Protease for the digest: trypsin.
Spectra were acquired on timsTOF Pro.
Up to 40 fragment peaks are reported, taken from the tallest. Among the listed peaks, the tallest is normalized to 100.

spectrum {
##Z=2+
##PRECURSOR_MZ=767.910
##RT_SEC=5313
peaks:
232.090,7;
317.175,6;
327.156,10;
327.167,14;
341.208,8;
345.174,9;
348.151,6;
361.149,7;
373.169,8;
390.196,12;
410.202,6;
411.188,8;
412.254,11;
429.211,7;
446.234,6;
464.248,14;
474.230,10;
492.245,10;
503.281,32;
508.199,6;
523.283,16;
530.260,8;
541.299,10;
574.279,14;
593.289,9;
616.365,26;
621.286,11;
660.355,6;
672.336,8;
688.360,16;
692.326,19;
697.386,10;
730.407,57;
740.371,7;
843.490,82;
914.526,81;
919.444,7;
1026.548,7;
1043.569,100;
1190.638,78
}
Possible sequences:
1) GSSLFEALNLLQDK (99%)
Molecular formula: C68H111N17O23 | Calculated mass: 1533.8039 Da | Share of listed intensity explained: 79% | Backbone bonds with an ion: 9 of 13 | Order taken from the database: G1-S3, Q12-K14
Fragment annotation: b3 232.090, b4-H2O 327.167, b4 345.174, y3-NH3 373.169, y3 390.196, internal-ALNL 412.254, a5 464.248, b5-H2O 474.230, b5 492.245, y4 503.281, a6 593.289, y5 616.365, b6 621.286, b7 692.326, y6 730.407, y7 843.490, y8 914.526, b9 919.444, y9-NH3 1026.548, y9 1043.569, y10 1190.638